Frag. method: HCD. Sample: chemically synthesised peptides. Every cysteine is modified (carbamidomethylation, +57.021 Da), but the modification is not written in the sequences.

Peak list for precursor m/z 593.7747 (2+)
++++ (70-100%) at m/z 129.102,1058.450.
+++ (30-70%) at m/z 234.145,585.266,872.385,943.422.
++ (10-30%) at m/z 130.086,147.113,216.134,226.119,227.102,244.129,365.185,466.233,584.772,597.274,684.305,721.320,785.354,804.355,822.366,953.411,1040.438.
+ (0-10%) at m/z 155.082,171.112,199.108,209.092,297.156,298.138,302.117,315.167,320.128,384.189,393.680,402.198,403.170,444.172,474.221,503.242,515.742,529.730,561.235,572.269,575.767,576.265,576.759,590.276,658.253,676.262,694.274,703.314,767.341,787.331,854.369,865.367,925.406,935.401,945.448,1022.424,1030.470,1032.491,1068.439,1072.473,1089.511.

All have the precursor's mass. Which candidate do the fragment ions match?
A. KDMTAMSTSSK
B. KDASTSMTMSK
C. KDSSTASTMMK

(B)

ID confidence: confident
Explained peaks: 129.10 [y1-H2O], 130.09 [y1-NH3], 147.11 [y1], 216.13 [a2], 226.12 [b2-H2O], 227.10 [b2-NH3], 234.15 [y2], 244.13 [b2], 297.16 [b3-H2O], 298.14 [b3-NH3], 302.12 [int(TSM-H2O)], 315.17 [b3], 320.13 [int(TSM)], 365.19 [y3], 384.19 [b4-H2O], 402.20 [b4], 403.17 [b8-NH3^2], 466.23 [y4], 503.24 [b5], 529.73 [y10^2], 572.27 [b6-H2O], 584.77 [precursor-H2O^2], 585.27 [precursor-NH3^2], 590.28 [b6], 597.27 [y5], 684.31 [y6], 703.31 [b7-H2O], 721.32 [b7], 767.34 [y7-H2O], 785.35 [y7], 804.36 [b8-H2O], 822.37 [b8], 854.37 [y8-H2O], 872.39 [y8], 925.41 [y9-H2O], 935.40 [b9-H2O], 943.42 [y9], 953.41 [b9], 1022.42 [b10-H2O], 1040.44 [b10], 1058.45 [y10]